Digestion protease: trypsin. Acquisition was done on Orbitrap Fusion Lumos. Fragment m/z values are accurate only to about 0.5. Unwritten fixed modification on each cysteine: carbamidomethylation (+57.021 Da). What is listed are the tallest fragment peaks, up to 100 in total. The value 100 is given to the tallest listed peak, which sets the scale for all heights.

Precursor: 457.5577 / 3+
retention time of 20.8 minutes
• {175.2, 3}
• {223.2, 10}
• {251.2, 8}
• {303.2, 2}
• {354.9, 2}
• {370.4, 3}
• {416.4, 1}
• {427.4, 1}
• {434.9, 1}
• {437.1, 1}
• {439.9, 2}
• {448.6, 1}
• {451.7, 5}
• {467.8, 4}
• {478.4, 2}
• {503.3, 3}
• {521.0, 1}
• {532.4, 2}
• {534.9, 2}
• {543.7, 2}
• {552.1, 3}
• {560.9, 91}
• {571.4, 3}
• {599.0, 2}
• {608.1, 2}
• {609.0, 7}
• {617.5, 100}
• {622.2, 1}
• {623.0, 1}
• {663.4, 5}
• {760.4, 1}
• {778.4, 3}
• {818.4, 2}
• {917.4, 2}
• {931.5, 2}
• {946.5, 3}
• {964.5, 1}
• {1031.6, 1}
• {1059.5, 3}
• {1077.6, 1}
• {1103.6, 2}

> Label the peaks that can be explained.
y(1) = 175.2; y(4) = 503.3; y(5) = 663.4; y(6) = 778.4; y(7)++ = 467.8; y(8)++ = 532.4; y(9)++ = 560.9; y(10)++ = 617.5; b(2) = 251.2; b(9)++ = 534.9; b(10)++ = 599.0; y(7)-NH3 = 917.4; a(2) = 223.2; parent-H2O+++ = 451.7

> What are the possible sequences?
HLGERDCSLQR
Conf.: 0.99

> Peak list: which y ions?
y1, y4, y5, y6, y7, y8, y9 and y10.

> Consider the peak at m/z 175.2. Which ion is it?
m/z 175.2 is assigned as y(1), that is, the last residue (R), charge 1+.

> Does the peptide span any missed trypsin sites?
1: after R5.